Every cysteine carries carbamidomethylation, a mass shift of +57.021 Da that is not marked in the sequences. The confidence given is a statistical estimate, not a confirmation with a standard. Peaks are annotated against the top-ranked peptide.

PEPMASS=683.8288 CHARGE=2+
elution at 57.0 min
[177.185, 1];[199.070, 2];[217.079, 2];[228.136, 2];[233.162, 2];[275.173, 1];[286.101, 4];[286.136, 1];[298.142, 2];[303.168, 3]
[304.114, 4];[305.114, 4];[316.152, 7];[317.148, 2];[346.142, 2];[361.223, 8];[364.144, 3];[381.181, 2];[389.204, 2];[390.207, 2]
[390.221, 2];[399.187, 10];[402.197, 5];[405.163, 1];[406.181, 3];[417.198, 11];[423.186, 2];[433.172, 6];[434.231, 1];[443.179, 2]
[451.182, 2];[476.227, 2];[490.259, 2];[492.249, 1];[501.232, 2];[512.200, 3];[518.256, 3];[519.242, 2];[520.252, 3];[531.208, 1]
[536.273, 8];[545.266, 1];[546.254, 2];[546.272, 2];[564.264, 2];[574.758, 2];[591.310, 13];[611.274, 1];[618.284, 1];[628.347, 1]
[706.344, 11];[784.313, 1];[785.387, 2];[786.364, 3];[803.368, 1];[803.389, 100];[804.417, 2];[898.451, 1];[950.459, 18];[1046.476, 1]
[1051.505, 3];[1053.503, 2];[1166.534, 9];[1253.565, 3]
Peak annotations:
m/z 361.223: y3
m/z 490.259: y4
m/z 591.310: y5
m/z 803.389: y7
m/z 402.197: y7++
m/z 950.459: y8
m/z 1051.505: y9
m/z 1166.534: y10
m/z 1253.565: y11
m/z 316.152: b3
m/z 417.198: b4
m/z 564.264: b5
m/z 786.364: y7-NH3
m/z 618.284: y11-H2O++
m/z 298.142: b3-H2O
m/z 399.187: b4-H2O
m/z 546.254: b5-H2O
m/z 389.204: a4
m/z 536.273: a5
m/z 286.101: internal-SDT-H2O
m/z 304.114: internal-SDT
m/z 443.179: internal-PDTE
m/z 451.182: internal-SDTF
Call: ISDTFPDTESVR
Confidence: 0.99
Molecular formula: C58H91N15O23
Explained intensity: 70%
Cleavages seen: 8 of 11
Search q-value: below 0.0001
Source protein: TPR repeat protein oca3 (oca3, O60110)
Protein's organism: Schizosaccharomyces pombe
Neutral mass: 1365.643 Da
Order not fixed by the main ion series: P6-D7, S10-R12

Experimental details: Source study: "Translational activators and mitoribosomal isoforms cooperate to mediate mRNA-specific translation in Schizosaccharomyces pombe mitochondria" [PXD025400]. Sampled organism(s): Schizosaccharomyces pombe 927. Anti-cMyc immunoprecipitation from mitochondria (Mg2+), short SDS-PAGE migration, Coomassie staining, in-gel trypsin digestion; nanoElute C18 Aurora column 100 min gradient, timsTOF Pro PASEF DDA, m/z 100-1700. Sample conditions: material: mitochondria; extract: anti-cMyc immunoprecipitate. Enzymatic digestion was performed using trypsin. Data acquired on timsTOF Pro.